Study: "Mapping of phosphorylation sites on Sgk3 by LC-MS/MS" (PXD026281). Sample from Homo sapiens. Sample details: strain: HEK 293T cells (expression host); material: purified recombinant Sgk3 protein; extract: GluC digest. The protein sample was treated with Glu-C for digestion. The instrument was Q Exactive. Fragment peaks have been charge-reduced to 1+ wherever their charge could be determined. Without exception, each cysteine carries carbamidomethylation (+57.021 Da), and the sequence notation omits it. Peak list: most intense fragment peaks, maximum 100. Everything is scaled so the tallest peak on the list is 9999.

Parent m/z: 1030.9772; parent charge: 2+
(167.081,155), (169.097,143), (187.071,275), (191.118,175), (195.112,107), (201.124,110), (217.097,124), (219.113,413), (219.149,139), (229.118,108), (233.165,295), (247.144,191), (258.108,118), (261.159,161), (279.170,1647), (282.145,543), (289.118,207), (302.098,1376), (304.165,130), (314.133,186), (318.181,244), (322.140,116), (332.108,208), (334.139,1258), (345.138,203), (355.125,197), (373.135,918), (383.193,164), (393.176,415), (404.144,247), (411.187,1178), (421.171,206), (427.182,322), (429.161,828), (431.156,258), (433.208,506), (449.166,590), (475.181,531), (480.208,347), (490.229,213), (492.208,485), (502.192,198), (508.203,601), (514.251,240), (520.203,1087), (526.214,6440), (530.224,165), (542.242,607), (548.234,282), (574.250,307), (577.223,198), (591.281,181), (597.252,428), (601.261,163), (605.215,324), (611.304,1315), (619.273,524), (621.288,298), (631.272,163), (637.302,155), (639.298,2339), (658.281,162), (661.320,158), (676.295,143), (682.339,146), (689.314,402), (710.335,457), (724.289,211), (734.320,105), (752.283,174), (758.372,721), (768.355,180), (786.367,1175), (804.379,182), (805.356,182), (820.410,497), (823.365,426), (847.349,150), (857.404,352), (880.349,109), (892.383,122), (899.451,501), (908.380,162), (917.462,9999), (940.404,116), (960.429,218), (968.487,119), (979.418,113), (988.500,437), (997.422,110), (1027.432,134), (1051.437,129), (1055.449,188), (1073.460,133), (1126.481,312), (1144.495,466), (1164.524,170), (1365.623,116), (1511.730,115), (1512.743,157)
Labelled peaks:
187.071,b2
261.159,y2-H2O
279.170,y2
282.145,int PPS
302.098,b3
304.165,int FVG
314.133,int PSE
318.181,int AFV
322.140,int SYA
332.108,int SED
334.139,int DAF
345.138,a4
355.125,b4-H2O
373.135,b4
411.187,int PPSE
429.161,int PSED
433.208,int DAFV
449.166,int DDAF
492.208,a5
502.192,b5-H2O
520.203,b5
526.214,int PPSED
542.242,int PSEDL
591.281,a6
601.261,b6-H2O
619.273,b6
639.298,int PPSEDL
658.281,b7-H2O
676.295,b7
689.314,int PSEDLF
805.356,b8-H2O
820.410,y7
823.365,b8
892.383,b9-H2O
899.451,y8-H2O
917.462,y8
988.500,y9
1055.449,b10-H2O
1073.460,b10
1126.481,b11-H2O
1144.495,b11
Proposed sequence: ADDAFVGFSYAPPSEDLFL - 0.99
Mods: none
Molecular formula: C97H133N19O31
Precursor mass error: -0.8 ppm
Explained intensity: 71%
Bond coverage: 11 of 18
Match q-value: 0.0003
Protein: Serine/threonine-protein kinase Sgk3 (SGK3, Q96BR1)
Location: 478-496
Organism: Homo sapiens
Measured neutral mass: 2059.940 Da